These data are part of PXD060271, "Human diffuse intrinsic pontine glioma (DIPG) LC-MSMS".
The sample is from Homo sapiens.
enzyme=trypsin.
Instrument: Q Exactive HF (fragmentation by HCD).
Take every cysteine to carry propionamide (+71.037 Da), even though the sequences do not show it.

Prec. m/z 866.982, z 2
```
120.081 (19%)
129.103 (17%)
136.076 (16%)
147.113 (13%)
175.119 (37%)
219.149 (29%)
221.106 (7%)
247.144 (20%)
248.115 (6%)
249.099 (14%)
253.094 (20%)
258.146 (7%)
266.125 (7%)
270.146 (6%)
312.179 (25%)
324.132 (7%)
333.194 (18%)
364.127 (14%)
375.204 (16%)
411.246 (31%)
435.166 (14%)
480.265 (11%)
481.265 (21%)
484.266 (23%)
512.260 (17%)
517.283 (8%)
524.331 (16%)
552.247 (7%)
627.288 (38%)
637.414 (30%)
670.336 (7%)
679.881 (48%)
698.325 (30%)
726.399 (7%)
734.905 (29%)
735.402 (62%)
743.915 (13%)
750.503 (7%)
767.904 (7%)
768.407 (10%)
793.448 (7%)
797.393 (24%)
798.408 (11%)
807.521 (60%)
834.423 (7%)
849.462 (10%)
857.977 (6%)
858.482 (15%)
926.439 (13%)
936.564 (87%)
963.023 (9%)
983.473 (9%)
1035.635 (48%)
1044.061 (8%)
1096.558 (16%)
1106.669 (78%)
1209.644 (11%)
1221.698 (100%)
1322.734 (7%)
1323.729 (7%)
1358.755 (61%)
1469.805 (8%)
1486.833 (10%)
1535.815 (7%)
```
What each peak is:
120.081 → imm. F
175.119 → y1
219.149 → a2
247.144 → b2
253.094 → int. HD
266.125 → int. QH
312.179 → y2
324.132 → int. HDA
375.204 → b3
411.246 → y3
484.266 → a4
512.260 → b4
524.331 → y4
627.288 → b5
637.414 → y5
670.336 → a6
679.881 → y12 2+
698.325 → b6
734.905 → y13-H2O 2+
735.402 → y13-NH3 2+
743.915 → y13 2+
750.503 → y6
793.448 → y14 2+
797.393 → b7
807.521 → y7
857.977 → precursor-H2O 2+
926.439 → b8
936.564 → y8
983.473 → b9
1035.635 → y9
1096.558 → b10
1106.669 → y10
1209.644 → b11
1221.698 → y11
1322.734 → b12
1323.729 → b12 13C
1358.755 → y12
1469.805 → y13-NH3
1486.833 → y13
Possible identities:
1. FVQHDAVEGILIVHR - 99%
Modifications: none
Matched intensity: 80%
Bonds covered: 14 of 14
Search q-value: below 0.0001
Taxon: Homo sapiens
Precursor neutral mass: 1731.949 Da
Stretches of unproven order: none